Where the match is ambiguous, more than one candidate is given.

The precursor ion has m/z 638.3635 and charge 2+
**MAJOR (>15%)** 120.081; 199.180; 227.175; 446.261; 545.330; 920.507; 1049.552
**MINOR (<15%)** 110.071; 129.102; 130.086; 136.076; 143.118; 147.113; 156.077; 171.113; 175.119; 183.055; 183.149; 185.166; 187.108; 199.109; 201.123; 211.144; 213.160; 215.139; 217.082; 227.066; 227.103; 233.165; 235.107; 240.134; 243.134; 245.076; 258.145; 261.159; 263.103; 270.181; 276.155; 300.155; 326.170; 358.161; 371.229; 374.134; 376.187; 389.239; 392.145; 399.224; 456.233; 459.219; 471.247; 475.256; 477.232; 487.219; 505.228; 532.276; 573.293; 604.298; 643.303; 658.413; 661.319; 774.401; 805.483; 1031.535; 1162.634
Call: LLEDFLVGLEK [secure, 99%]
Order not shown by the fragments: none
Labelled peaks:
imm. F: 120.08
y1-H2O: 129.10
y1-NH3: 130.09
internal-GL-CO: 143.12
y1: 147.11
internal-GL: 171.11
internal-LV-CO: 185.17
a2: 199.18
internal-LV: 213.16
internal-LE-CO: 215.14
internal-ED-CO: 217.08
internal-ED-H2O: 227.07
b2: 227.18
internal-FL-CO: 233.17
internal-DF-CO: 235.11
internal-LE: 243.13
internal-ED: 245.08
y2-H2O: 258.15
internal-FL: 261.16
internal-DF: 263.10
internal-LVG: 270.18
y2: 276.16
internal-GLE: 300.16
internal-LED: 358.16
y3-H2O: 371.23
internal-EDF-H2O: 374.13
internal-DFL: 376.19
y3: 389.24
internal-EDF: 392.15
internal-VGLE: 399.22
y4: 446.26
b4: 471.25
internal-DFLV: 475.26
internal-LEDF: 505.23
y5: 545.33
y6: 658.41
y7: 805.48
y8: 920.51
y9-H2O: 1031.54
y9: 1049.55
y10: 1162.63

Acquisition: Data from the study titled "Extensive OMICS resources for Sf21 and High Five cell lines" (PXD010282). Species listed for the study: Spodoptera frugiperda and Trichoplusia ni. Conditions of this sample: strain: Sf21; material: cells; extract: tryptic peptides, high pH reversed-phase prefractionated; method: MaxQuant Andromeda peak list, HCD FTMS. Enzyme: trypsin. Note that fragments of known charge are reported as if singly charged.